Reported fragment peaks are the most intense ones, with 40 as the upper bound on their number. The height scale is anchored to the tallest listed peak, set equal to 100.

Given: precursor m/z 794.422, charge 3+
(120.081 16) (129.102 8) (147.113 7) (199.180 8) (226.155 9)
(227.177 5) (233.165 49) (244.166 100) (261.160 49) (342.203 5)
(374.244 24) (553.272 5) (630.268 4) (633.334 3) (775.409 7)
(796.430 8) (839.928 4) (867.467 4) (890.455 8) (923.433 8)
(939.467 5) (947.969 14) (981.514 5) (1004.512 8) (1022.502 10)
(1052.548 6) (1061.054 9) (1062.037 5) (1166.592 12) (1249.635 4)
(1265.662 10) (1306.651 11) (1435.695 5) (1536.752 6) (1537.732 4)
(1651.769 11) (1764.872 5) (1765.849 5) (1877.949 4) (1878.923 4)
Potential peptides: {"FILLDTEGNIVNANAPRPSDPK": "99%"}
Modifications: none
Bonds covered: 14 of 21
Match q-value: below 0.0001
From protein: Redoxin domain protein (Celly_2586, F0RIQ9)
Location: 428-449
Taxon: Cellulophaga lytica
Residues the ladder does not order: F1-I2, G8-I10, P16-D20
Fragment matches:
y_2	244.166
a_2	233.165
b_2	261.160
b_3	374.244
imm(F)	120.081
y_18^2+	947.969
y_11	1166.592
y_12	1265.662
y_20^2+	1061.054
y_2-H2O	226.155
y_19^2+	1004.512
y_7	796.430
y_1-H2O	129.102
internal IL-CO	199.180
y_17^2+	890.455
y_15^2+	775.409
y_1	147.113
y_10	1052.548
internal IL	227.177
y_9	981.514
internal LLD	342.203
internal PRPSD	553.272
y_16^2+	839.928
y_8	867.467
y_12^2+	633.334

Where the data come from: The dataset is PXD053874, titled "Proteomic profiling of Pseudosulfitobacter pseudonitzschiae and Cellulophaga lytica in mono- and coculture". Species in the dataset: Cellulophaga lytica and Pseudosulfitobacter pseudonitzschiae. Sample conditions: material: cells from agar colonies; medium: RMAR agar (1.2% agar). The digestion used trypsin. The mass spectrometer used was Orbitrap Exploris 480, with HCD as the fragmentation method.